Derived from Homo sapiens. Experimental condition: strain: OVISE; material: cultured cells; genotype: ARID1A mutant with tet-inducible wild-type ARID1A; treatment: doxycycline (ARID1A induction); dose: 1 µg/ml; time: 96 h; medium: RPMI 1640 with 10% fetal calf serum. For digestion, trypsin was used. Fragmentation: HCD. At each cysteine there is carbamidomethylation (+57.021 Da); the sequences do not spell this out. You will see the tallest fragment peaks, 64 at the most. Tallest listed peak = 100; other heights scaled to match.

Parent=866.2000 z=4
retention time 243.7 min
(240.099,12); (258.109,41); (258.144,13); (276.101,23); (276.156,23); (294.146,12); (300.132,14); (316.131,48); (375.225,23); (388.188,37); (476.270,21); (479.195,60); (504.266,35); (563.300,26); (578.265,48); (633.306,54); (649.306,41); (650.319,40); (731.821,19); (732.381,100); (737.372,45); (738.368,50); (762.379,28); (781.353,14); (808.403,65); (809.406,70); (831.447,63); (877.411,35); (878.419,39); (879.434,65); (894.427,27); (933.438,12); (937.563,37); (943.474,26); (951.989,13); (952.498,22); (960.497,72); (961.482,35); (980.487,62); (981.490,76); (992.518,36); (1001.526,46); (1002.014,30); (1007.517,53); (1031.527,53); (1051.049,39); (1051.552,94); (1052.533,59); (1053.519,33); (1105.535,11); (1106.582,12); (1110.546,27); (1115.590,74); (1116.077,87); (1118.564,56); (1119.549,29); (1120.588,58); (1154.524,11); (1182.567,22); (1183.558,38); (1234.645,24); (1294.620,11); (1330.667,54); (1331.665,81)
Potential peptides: {"GGLSDDHVLILPIGHYQSVVELSAEVVEEVEK isolated at M+1": "75%", "GGLSDDHVLILPIGHYQ[Deamidated]SVVELSAEVVEEVEK": "15%"}
The 1 Da shift has two readings: isotope or deamidation.
From protein: CWF19-like protein 1 (CWF19L1, Q69YN2)
Protein positions: 356-387
Precursor neutral mass: 3460.771 Da (M+1 peak)
Labelled peaks (first sequence):
- 258.144: y2-18
- 276.156: y2
- 375.225: y3
- 504.266: y4
- 563.300: b16^3
- 633.306: y5
- 732.381: y6
- 781.353: b8
- 831.447: y7
- 894.427: b9
- 943.474: y8-17
- 951.989: b18^2
- 952.498: b18^2 13C
- 960.497: y8
- 992.518: b19-18^2
- 1001.526: b19^2
- 1007.517: b10
- 1031.527: y9
- 1051.049: b20^2
- 1051.552: b20^2 13C
- 1106.582: b21-18^2
- 1115.590: b21^2
- 1118.564: y10
- 1120.588: b11